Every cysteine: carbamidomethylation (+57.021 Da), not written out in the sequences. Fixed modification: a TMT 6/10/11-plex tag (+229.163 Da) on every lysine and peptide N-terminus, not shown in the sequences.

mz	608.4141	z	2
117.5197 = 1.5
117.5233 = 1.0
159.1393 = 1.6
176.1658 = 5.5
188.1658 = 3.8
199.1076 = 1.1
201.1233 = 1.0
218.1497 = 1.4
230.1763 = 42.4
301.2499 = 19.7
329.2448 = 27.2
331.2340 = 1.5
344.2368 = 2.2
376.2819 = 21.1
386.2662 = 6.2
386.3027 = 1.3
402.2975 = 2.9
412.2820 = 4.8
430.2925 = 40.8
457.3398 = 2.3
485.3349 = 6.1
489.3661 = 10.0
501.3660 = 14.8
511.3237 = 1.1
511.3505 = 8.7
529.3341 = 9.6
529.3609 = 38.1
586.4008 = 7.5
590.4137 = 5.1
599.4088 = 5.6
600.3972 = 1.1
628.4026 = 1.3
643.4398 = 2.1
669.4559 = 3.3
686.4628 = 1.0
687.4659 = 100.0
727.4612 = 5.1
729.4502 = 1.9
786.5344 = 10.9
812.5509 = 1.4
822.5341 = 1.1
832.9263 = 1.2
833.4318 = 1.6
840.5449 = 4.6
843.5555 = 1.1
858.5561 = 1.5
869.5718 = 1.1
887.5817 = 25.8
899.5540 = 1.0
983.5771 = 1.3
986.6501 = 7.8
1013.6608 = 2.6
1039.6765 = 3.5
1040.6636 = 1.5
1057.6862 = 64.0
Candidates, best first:
  VTVPTLK (near certain)
Modifications: only the fixed ones
Molecular formula: C51[13C]8H104N10[15N]2O14
Matched intensity: 66%
Bond coverage: 6 of 6
From protein: Curved DNA-binding protein (cbpA, Q7AFV7)
Protein's organism: Escherichia coli
Measured neutral mass: 1214.814 Da
Residues whose order the peaks leave open: none
Fragment assignments: {"199.1076": "internal PT", "201.1233": "internal TV", "301.2499": "a1", "329.2448": "b1", "344.2368": "y4²⁺", "376.2819": "y1", "402.2975": "a2", "412.2820": "b2-H2O", "430.2925": "b2", "489.3661": "y2", "501.3660": "a3", "511.3505": "b3-H2O", "529.3609": "b3", "590.4137": "y3", "599.4088": "precursor-H2O²⁺", "669.4559": "y4-H2O", "687.4659": "y4", "727.4612": "b5", "786.5344": "y5", "812.5509": "a6", "822.5341": "b6-H2O", "840.5449": "b6", "869.5718": "y6-H2O", "887.5817": "y6"}

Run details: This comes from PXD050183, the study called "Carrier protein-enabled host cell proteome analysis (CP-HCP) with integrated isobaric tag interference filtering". Species sampled: Escherichia coli. Recorded for this sample: strain: DH5-alpha; material: cell lysate digest; medium: LB broth. Protease for the digest: trypsin. The mass spectrometer used was Orbitrap Fusion, with HCD as the fragmentation method.